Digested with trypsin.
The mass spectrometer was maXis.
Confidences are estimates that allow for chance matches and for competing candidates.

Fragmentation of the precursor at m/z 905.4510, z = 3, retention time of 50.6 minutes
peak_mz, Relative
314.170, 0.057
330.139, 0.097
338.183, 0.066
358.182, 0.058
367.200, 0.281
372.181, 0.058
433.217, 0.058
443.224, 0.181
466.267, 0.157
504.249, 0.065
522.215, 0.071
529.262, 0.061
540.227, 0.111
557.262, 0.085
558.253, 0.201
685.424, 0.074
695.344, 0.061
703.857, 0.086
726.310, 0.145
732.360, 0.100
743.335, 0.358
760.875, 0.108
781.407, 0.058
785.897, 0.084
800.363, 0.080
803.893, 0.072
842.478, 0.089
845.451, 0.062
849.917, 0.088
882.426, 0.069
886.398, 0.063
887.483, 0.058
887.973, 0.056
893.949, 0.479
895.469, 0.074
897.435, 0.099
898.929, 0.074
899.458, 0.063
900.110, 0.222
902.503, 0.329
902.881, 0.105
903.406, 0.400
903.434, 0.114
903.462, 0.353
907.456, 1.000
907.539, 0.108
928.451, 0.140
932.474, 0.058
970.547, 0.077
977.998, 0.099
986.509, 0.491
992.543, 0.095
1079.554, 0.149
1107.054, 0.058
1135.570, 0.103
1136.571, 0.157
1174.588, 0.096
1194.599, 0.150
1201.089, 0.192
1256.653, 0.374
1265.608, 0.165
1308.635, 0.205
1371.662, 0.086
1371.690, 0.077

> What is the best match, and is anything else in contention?
ALEENWGKPPGNLNSDGENLLVYGK
Assignment confidence: 0.99

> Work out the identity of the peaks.
  367.200 y3
  466.267 y4
  992.543 y9
  1194.599 y11
  1308.635 y12
  893.949 y17^2+
  986.509 y19^2+
  1079.554 y20^2+
  1136.571 y21^2+
  1201.089 y22^2+
  1265.608 y23^2+
  314.170 b3
  557.262 b5
  743.335 b6
  800.363 b7
  928.451 b8
  703.857 b13^2+
  760.875 b14^2+
  1174.588 b22^2+
  977.998 y19-NH3^2+
  540.227 b5-NH3
  726.310 b6-NH3
  504.249 b9-H2O^2+
  695.344 b13-NH3^2+
  529.262 a5
  899.458 precursor-H2O^3+

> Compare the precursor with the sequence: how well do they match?
Referenced to the computed m/z of 905.4522, the error is -1.3 ppm.